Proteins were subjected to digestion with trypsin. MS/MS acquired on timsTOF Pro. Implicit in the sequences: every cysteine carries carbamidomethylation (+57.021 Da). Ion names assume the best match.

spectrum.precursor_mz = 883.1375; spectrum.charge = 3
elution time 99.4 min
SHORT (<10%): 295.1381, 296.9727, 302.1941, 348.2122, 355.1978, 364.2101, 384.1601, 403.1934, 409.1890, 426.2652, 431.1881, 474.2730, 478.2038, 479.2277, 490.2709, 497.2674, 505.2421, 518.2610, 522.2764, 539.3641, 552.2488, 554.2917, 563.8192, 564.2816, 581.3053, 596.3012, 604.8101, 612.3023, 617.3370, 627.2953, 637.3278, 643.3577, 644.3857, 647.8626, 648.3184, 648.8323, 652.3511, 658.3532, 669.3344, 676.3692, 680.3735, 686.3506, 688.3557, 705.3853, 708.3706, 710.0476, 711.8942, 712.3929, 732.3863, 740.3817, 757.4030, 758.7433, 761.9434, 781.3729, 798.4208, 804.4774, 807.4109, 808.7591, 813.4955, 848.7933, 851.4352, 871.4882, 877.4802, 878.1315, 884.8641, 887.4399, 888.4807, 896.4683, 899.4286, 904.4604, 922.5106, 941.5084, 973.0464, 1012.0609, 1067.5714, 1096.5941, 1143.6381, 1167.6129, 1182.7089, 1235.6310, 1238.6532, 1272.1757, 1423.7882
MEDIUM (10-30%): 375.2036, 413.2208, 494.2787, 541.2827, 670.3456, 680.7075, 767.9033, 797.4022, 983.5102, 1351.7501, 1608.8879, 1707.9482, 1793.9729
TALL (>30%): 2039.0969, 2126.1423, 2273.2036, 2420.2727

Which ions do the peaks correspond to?
413.2208 = y3 | 541.2827 = y5 | 669.3344 = y6 | 740.3817 = y7 | 797.4022 = y8 | 896.4683 = y9 | 983.5102 = y10 | 1096.5941 = y11 | 1167.6129 = y12 | 1238.6532 = y13 | 1351.7501 = y14 | 676.3692 = y14++ | 711.8942 = y15++ | 1608.8879 = y17 | 1707.9482 = y18 | 2039.0969 = y21 | 2126.1423 = y22 | 2273.2036 = y23 | 2420.2727 = y24 | 375.2036 = b3 | 522.2764 = b4 | 505.2421 = b4-NH3 | 688.3557 = b6-H2O | 494.2787 = a4 | 479.2277 = int. FFSP | 518.2610 = int. PFSVS | 712.3929 = y15++ isotope

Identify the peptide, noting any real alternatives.
NIFFSPFSVSVALAALSVGAQGATHR - 0.99

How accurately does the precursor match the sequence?
Against the calculated m/z of 883.1379, the error is -0.4 ppm.

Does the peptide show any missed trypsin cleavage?
Zero.

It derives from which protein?
Thyroxine-binding globulin (A0A8D0B186, Sander lucioperca), residues 51 to 76; the same sequence is also encoded elsewhere (other genes: 1).